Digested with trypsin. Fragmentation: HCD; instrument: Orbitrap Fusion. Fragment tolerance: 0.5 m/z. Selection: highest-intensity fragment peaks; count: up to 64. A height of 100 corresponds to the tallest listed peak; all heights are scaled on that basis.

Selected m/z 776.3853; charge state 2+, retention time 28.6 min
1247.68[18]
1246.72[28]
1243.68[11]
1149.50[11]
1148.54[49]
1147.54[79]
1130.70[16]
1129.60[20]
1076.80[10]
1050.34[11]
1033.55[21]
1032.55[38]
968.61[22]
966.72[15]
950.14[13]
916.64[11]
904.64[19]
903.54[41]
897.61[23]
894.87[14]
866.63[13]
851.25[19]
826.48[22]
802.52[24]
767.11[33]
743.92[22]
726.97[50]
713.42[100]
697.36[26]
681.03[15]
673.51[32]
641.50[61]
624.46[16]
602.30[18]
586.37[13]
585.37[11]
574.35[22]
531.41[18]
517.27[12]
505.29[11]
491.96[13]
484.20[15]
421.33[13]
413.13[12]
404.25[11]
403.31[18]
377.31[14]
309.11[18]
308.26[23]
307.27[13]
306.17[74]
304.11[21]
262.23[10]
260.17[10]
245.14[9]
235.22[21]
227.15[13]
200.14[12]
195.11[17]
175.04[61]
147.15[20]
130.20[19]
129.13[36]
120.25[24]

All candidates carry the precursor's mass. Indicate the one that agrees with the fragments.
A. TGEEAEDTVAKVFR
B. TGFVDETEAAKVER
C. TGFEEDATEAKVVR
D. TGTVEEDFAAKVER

(B)

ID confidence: 99%
Assignments:
mz,ion
175.04,y1
304.11,y2
403.31,y3
531.41,y4
602.30,y5
673.51,y6
802.52,y7
903.54,y8
1032.55,y9
1147.54,y10
574.35,y10²⁺
1246.72,y11
697.36,y12²⁺
306.17,b3
585.37,y5-NH3
1129.60,y10-H2O
377.31,a4
767.11,p-H2O²⁺
120.25,immonium F
904.64,y8 iso1
1033.55,y9 iso1
1130.70,y10-H2O iso1
1148.54,y10 iso1
1247.68,y11 iso1